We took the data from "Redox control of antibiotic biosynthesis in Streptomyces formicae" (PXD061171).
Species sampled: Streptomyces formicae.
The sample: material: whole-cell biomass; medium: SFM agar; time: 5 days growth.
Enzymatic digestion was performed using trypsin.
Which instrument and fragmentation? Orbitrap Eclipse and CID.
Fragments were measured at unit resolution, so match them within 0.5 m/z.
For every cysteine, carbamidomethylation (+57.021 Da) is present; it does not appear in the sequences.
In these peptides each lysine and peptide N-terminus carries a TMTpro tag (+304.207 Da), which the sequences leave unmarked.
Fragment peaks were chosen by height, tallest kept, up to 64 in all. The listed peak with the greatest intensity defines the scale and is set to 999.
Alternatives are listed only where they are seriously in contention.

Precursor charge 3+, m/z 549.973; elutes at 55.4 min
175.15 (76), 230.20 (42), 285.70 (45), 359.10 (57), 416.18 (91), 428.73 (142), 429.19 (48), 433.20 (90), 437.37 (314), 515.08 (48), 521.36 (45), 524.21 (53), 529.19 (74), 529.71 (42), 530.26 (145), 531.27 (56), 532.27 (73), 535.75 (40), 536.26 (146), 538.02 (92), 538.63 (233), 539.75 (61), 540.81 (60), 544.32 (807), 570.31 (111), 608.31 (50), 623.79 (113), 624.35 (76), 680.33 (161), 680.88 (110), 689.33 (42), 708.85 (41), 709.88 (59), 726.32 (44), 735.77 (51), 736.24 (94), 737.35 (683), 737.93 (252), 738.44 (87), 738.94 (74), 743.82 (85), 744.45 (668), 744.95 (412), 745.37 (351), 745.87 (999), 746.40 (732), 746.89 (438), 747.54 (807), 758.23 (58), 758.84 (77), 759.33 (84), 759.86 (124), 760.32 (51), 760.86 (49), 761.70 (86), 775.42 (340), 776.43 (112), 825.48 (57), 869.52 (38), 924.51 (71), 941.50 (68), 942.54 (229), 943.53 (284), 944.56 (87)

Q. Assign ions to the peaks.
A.
* 175.15 = y1 +R
* 775.42 = y6
* 608.31 = y9^2 +HFR
* 433.20 = b1 +Q
* 570.31 = b2 +H
* 285.70 = b2^2
* 437.37 = b4^2 +FR
* 623.79 = b7^2 +PEF
* 680.33 = b8^2 +L
* 737.35 = b9^2 +N
* 532.27 = y4-NH3
* 689.33 = a3
* 544.32 = parent-H2O^3
* 776.43 = y6 isotope

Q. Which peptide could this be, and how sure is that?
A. QHFRPEFLNR
Reliability: secure, 99%

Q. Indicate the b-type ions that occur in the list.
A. b1, b2, b4, b7, b8 and b9.

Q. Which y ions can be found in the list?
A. y1, y6 and y9.